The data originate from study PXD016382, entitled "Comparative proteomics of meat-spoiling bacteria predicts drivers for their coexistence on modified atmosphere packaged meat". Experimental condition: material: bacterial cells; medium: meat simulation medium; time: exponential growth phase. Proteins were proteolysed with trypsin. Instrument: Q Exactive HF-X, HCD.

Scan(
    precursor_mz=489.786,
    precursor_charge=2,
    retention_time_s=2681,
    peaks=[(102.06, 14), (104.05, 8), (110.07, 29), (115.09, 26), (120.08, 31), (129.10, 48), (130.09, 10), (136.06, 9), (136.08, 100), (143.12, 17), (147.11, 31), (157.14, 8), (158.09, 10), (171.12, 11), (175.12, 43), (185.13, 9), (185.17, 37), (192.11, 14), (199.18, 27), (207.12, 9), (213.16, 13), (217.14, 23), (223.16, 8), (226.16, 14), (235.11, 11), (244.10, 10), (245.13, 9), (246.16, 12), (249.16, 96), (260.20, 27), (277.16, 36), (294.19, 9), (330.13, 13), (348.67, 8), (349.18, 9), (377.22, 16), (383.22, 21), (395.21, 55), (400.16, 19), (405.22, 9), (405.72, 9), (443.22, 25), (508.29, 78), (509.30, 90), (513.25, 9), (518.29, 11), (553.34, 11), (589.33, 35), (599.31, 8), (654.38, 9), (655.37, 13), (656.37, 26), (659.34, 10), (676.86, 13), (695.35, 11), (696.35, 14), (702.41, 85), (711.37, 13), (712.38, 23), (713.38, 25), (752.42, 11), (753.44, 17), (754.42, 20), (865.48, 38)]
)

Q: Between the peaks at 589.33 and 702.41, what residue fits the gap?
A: For a gap of 113.08, the match is leucine or isoleucine (L/I), with residue mass 113.08.

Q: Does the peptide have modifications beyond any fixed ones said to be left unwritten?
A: Nope.

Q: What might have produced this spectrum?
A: IYLAEEIK
Posterior probability: 99%

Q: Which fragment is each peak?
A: 102.06 (imm(E)); 129.10 (y(1)-H2O); 130.09 (y(1)-NH3); 136.08 (imm(Y)); 147.11 (y(1)); 249.16 (a(2)); 260.20 (y(2)); 277.16 (b(2)); 330.13 (internal-AEE); 443.22 (internal-LAEE); 518.29 (y(4)); 589.33 (y(5)); 702.41 (y(6)); 865.48 (y(7))
Another precursor seems to contribute: LPKEENPFLGYR, 3+, precursor 488.27. Ions: 175.12 (y(1)); 395.21 (y(3)); 508.29 (y(4)); 655.37 (y(5)); 711.37 (b(6)); 752.42 (y(6))